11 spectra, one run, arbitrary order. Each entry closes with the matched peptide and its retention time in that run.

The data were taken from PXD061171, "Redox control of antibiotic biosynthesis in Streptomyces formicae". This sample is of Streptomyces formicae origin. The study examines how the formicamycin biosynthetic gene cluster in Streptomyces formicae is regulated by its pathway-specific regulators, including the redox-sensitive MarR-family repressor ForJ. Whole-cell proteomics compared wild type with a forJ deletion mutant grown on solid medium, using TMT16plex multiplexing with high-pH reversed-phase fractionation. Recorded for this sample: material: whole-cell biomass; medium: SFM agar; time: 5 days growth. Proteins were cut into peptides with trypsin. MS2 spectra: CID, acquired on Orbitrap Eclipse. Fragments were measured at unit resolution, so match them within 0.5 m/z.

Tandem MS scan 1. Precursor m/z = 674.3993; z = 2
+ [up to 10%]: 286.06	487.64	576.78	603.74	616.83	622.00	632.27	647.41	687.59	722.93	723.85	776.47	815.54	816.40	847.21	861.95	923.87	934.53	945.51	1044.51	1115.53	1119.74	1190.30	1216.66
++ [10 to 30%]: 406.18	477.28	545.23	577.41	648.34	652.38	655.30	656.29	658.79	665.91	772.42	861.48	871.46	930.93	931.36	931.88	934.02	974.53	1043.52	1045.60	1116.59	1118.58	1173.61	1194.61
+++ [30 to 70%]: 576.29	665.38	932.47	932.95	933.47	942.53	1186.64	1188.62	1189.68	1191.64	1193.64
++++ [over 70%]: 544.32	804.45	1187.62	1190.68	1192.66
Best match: [TMTpro]-TAVVEGLAQR
Conf.: 0.99
Other possibilities: none found
Fragment assignments: y2-17 286.06, b1 406.18, b2 477.28, y5 544.32, y5 iso1 545.23, b3 576.29, a4 647.41, y6-18 655.30, y6-17 656.29, p-18^2+ 665.38, y7 772.42, a5 776.47, b5 804.45, b6 861.48, y8 871.46, y9 942.53, b7 974.53, b8 1045.60, b9 1173.61
Elution time: 59.4 minutes

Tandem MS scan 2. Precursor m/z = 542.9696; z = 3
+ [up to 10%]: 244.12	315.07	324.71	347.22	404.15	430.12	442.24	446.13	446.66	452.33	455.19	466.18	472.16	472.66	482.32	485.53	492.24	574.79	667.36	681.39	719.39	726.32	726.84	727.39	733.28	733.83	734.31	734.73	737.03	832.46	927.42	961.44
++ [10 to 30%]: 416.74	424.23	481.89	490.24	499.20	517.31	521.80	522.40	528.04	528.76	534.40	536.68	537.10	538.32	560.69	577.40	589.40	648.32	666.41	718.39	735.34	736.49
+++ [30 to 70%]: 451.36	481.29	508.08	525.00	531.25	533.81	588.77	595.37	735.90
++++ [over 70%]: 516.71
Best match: [TMTpro]-VDAQNEAGSK[TMTpro]
Conf.: 0.99
Other possibilities: none found
Fragment assignments: b5^2+ 416.74, y1 451.36, y1 iso1 452.33, y6^2+ 455.19, b6^2+ 481.29, b7^2+ 516.71, p-18^3+ 537.10, y2 538.32, y3-18 577.40, b9^2+ 588.77, y3 595.37, y4-18 648.32, y4 666.41, y4 iso1 667.36, b4 718.39, b4 iso1 719.39, b5 832.46, b6 961.44
Elution time: 43.5 minutes

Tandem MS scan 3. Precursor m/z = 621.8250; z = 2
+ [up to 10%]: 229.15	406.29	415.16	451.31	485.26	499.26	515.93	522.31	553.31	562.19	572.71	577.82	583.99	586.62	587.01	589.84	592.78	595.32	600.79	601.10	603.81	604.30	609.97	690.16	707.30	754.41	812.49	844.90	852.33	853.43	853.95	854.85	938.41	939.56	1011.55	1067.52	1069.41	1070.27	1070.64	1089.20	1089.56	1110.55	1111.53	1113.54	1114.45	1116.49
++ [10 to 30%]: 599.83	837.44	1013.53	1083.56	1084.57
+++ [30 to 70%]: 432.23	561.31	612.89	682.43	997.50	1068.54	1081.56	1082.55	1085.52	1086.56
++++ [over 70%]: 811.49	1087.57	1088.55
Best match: [TMTpro]-TFEEWAR
Conf.: 0.99
Other possibilities: none found
Fragment assignments: y2-17 229.15, b1 406.29, y3-17 415.16, y3 432.23, b2 553.31, y4 561.31, y4 iso1 562.19, p-18^2+ 612.89, b3 682.43, b4 811.49, b4 iso1 812.49, y6 837.44, b5 997.50, b6 1068.54, b6 iso1 1069.41
Elution time: 67.6 minutes

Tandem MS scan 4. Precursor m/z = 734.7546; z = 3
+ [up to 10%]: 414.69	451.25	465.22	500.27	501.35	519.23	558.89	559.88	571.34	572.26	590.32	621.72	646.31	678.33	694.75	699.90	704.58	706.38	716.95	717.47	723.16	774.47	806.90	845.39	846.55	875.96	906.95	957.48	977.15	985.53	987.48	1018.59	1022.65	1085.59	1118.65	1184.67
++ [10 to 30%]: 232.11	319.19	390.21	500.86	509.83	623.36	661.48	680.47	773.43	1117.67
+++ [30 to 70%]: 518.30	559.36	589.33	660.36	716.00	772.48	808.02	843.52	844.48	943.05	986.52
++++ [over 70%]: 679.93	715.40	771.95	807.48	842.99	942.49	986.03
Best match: [TMTpro]-GGVGATVTAVQLALAAQASGR
Conf.: 0.99
Other possibilities: none found
Fragment assignments: y2 232.11, y3 319.19, y4 390.21, b9^2+ 509.83, y5 or b3 518.30, b10^2+ 559.36, y6-18 571.34, y6-17 572.26, y6 589.33, y6 iso1 590.32, b11^2+ 623.36, b5 646.31, y7 660.36, y7 iso1 661.48, b12^2+ 679.93, b13^2+ 715.40, b14^2+ 771.95, y8 773.43, y8 iso1 774.47, b15^2+ 807.48, y18^2+ or b16^2+ 842.99, y9 844.48, y9 iso1 845.39, b7 846.55, b17^2+ 906.95, b18^2+ 942.49, y10 957.48, b19-18^2+ 977.15, b19^2+ 986.03, b9 1018.59, y11 1085.59, b10 1117.67, b10 iso1 1118.65, y12 1184.67
Elution time: 91.8 minutes

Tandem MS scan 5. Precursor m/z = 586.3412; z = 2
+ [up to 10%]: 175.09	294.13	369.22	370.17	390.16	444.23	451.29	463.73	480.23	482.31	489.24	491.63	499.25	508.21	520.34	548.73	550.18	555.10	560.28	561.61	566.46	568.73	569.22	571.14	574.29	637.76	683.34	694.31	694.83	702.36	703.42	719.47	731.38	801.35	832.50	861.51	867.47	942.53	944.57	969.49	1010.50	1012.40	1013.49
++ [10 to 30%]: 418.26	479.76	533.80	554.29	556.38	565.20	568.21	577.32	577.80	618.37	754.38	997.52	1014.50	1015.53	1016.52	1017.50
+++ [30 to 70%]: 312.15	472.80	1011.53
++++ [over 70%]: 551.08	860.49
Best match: [TMTpro]-LAEIEHR
Conf.: 0.99
Other possibilities: none found
Fragment assignments: y1 175.09, y2-18 294.13, y2 312.15, b1 418.26, b2 489.24, y4 554.29, y4 iso1 555.10, p-18^2+ 577.32, b3 618.37, y5 683.34, a4 703.42, b4 731.38, y6 754.38, a5 832.50, b5 860.49, b5 iso1 861.51, b6 997.52
Elution time: 50.9 minutes

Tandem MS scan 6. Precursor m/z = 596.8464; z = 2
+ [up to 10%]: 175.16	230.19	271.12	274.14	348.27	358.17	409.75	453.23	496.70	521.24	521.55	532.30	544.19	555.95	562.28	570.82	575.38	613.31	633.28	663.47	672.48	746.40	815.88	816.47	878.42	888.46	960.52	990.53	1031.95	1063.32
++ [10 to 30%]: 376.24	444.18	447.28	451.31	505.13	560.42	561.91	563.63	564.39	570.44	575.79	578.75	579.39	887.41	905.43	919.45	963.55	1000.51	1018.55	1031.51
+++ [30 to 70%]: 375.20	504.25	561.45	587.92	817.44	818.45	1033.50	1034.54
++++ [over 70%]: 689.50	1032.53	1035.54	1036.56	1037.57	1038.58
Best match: [TMTpro]-AALEESIR
Conf.: 0.99
Other possibilities: none found
Fragment assignments: y1 175.16, y2-17 271.12, a1 348.27, y3-17 358.17, y3 375.20, b1 376.24, b2 447.28, y4 504.25, y4 iso1 505.13, a3 532.30, b3 560.42, p-18^2+ 587.92, y5 633.28, b4 689.50, y6 746.40, y7 817.44, b5 818.45, b6-18 887.41, b6-18 iso1 888.46, b6 905.43, a7 990.53, b7-18 1000.51, b7 1018.55
Elution time: 56.1 minutes

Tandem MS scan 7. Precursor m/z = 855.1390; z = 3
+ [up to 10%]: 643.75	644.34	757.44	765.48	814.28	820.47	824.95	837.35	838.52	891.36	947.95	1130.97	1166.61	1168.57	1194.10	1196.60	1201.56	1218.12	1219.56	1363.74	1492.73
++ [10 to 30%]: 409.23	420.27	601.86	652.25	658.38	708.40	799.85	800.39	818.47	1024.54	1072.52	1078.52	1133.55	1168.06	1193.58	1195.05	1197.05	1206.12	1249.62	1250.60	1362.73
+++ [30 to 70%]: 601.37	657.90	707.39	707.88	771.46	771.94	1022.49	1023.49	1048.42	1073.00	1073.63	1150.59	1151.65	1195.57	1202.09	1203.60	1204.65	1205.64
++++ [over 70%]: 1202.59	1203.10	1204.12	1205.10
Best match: [TMTpro]-DGK[TMTpro]YEIVQGLSINEFSR
Conf.: 0.99
Other possibilities: none found
Fragment assignments: y3 409.23, b1 420.27, b5^2+ 601.37, y5 652.25, b6^2+ 657.90, b7^2+ 707.39, y6 765.48, b8^2+ 771.94, b9^2+ 799.85, y9 1022.49, y9 iso1 1023.49, y16^2+ 1073.00, b14^2+ 1078.52, y10-17 1133.55, y10 1150.59, b15^2+ 1151.65, b16^2+ 1195.57, b5 1201.56, y11 1249.62, y12 1362.73, y12 iso1 1363.74
Elution time: 81.8 minutes

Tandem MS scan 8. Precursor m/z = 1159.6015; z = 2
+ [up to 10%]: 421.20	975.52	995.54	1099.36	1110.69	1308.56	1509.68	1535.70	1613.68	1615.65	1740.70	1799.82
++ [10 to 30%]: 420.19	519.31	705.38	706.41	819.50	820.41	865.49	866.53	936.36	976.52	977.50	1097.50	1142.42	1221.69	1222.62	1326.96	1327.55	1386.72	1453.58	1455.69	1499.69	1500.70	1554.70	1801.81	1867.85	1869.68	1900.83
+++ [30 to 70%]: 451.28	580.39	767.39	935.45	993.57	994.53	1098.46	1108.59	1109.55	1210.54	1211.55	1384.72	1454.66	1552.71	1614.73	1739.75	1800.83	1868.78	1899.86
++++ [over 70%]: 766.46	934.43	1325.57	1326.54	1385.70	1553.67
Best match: [TMTpro]-DVWNDYIDQVWEK[TMTpro]
Conf.: 0.99
Other possibilities: none found
Fragment assignments: b1 420.19, b1 iso1 421.20, y1 451.28, b2 519.31, y2 580.39, b3 705.38, b3 iso1 706.41, y3 766.46, y3 iso1 767.39, b4 819.50, y4 865.49, b5 934.43, b5 iso1 935.45, y5-18 975.52, y5-17 976.52, y5-17 iso1 977.50, y5 993.57, b6 1097.50, y6 1108.59, b7 1210.54, y7 1221.69, y7 iso1 1222.62, b8-17 1308.56, b8 1325.57, y8 1384.72, b9 1453.58, y9 1499.69, b10-17 1535.70, b10 1552.71, y10 1613.68, y11 1799.82, b12 1867.85
Elution time: 96.1 minutes

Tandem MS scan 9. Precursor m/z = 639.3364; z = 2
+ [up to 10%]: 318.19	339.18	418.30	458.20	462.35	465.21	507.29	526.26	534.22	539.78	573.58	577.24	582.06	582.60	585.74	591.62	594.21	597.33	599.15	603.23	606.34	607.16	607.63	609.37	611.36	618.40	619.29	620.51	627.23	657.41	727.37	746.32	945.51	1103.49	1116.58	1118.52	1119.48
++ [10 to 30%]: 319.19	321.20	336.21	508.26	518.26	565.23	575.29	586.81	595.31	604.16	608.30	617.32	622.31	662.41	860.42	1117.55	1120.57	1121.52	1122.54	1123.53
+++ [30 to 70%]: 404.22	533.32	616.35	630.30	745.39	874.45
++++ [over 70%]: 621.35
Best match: [TMTpro]-LDEPDATGR
Conf.: 0.99
Other possibilities: none found
Fragment assignments: y4 404.22, b1 418.30, b2 533.32, b2 iso1 534.22, y6 616.35, y6 iso1 617.32, p-18^2+ 630.30, b3 662.41, y7-18 727.37, y7 745.39, y7 iso1 746.32, y8 860.42, b5 874.45, b6 945.51, b8 1103.49
Elution time: 46.1 minutes

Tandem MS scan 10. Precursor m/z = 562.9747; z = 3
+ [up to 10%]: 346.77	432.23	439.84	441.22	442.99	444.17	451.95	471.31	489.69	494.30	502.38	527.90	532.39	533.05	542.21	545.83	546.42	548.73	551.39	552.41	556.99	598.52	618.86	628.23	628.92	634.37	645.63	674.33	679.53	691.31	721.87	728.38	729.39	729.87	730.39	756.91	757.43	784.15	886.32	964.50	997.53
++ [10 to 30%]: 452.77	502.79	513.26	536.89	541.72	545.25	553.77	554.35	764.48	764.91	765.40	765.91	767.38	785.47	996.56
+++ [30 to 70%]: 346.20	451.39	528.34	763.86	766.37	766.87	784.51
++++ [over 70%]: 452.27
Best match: [TMTpro]-DRDPDWFK[TMTpro]
Conf.: 0.98
Other possibilities: none found
Fragment assignments: b3^2+ 346.20, y1 451.39, b5^2+ 452.27, b6^2+ 545.25, y2 598.52, b7^2+ 618.86, y7^2+ 634.37, b3-17 674.33, b3 691.31, y3-18 766.37, y3 784.51, y3 iso1 785.47, y5 996.56, y5 iso1 997.53
Elution time: 66.4 minutes

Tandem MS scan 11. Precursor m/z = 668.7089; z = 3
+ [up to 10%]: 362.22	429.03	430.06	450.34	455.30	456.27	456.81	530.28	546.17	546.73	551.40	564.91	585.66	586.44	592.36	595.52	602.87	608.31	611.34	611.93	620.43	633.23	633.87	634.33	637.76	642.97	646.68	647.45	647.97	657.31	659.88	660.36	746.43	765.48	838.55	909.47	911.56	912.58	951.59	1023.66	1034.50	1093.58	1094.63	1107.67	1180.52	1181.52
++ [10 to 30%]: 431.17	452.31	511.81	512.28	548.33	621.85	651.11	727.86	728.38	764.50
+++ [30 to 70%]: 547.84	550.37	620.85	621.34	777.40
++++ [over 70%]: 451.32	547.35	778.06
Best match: [TMTpro]-TSDTAELAFVDVK[TMTpro]
Conf.: 0.99
Other possibilities: none found
Fragment assignments: y1 451.32, y1 iso1 452.31, b6^2+ 455.30, b7^2+ 511.81, b8^2+ 547.35, y2 550.37, y2 iso1 551.40, b3 608.31, b9^2+ 620.85, y3-18 647.45, b11^2+ 727.86, y4-18 746.43, y4 764.50, b12^2+ 777.40, b6 909.47, y5 911.56, y5 iso1 912.58, b8 1093.58, b8 iso1 1094.63
Elution time: 81.2 minutes